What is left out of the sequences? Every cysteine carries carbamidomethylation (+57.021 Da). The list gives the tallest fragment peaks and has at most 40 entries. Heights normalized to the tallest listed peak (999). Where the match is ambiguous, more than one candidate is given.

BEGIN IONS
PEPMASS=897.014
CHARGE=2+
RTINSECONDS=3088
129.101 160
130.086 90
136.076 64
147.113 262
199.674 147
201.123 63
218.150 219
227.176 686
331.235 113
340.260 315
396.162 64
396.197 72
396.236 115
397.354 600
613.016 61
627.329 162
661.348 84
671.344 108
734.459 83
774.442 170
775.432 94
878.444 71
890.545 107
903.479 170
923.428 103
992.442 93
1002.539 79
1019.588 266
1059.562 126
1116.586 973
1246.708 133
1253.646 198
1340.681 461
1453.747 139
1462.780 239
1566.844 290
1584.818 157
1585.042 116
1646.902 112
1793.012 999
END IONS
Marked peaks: 147.113: y(1) +K; 218.150: y(2) +A; 331.235: y(3) +I; 661.348: y(6) +NSE; 774.442: y(7) +I; 903.479: y(8) +E; 1002.539: y(9) +V; 1059.562: y(10) +G; 1116.586: y(11) +G; 1253.646: y(12) +H; 627.329: y(12)²⁺; 1340.681: y(13) +S; 1453.747: y(14) +L; 1566.844: y(15) +L; 227.176: b(2) +II; 340.260: b(3) +L; 734.459: b(7); 396.236: b(8)²⁺ +G; 890.545: b(9) +V; 1019.588: b(10) +E; 1246.708: b(12) +IN; 1462.780: b(14) +SE; 1646.902: b(16) +IA; 129.101: y(1)-H2O; 130.086: y(1)-NH3; 201.123: y(2)-NH3; 1793.012: p
Peptide: IILLSHGGVEINSEIAK
Assignment confidence: 99%
Next best: nothing close
PTMs: none; Theoretical neutral mass: 1792.0094 Da; Share of listed intensity explained: 80%; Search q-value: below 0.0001; Stretches of unproven order: S13-E14

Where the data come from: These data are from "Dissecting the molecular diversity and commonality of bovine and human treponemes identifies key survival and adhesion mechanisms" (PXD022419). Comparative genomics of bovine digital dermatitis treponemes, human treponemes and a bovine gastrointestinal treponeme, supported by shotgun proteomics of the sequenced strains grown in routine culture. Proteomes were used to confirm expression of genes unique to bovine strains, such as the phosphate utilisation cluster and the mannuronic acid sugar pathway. The sample: organism: Treponema phagedenis; material: cell pellet. Proteins were cut into peptides with trypsin. Measurements were performed with Q Exactive as the instrument.